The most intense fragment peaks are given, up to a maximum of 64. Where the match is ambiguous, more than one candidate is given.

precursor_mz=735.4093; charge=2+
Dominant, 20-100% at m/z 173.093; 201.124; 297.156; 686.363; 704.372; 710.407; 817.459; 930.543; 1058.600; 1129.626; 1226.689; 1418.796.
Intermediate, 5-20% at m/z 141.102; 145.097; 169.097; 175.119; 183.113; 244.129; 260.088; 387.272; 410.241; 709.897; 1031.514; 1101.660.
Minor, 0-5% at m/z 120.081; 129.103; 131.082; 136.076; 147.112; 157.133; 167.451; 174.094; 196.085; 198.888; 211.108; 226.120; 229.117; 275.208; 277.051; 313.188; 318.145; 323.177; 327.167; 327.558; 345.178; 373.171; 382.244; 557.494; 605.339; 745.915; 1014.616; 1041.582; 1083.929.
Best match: TAAPAQLLW(+15.99)DIVR
Confidence in the match: likely, 75%
Other possibilities: other [unlikely, 25%]
Precursor neutral mass: 1468.804 Da
Ions assigned: 175.119 y1 | 387.272 y3 | 704.372 y5 | 817.459 y6 | 930.543 y7 | 1058.600 y8 | 1129.626 y9 | 1226.689 y10 | 173.093 b2 | 244.129 b3 | 686.363 y5-H2O | 1041.582 y8-NH3 | 605.339 y10-NH3^2 | 226.120 b3-H2O | 145.097 a2 | 141.102 internal-AP-CO | 169.097 internal-AP | 201.124 internal-DI-CO | 229.117 internal-DI | 297.156 internal-PAQ | 313.188 internal-AQL | 410.241 internal-PAQL | 174.094 b2 M+1

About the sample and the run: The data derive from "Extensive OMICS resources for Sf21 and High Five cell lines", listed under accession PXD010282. Organisms in this study: Spodoptera frugiperda and Trichoplusia ni. Experimental condition: strain: High Five; material: cells; extract: tryptic peptides, high pH reversed-phase prefractionated; method: MaxQuant Andromeda peak list, HCD FTMS. Proteolysis: trypsin. Where isotope peaks gave a fragment's charge, it was converted to its singly charged m/z.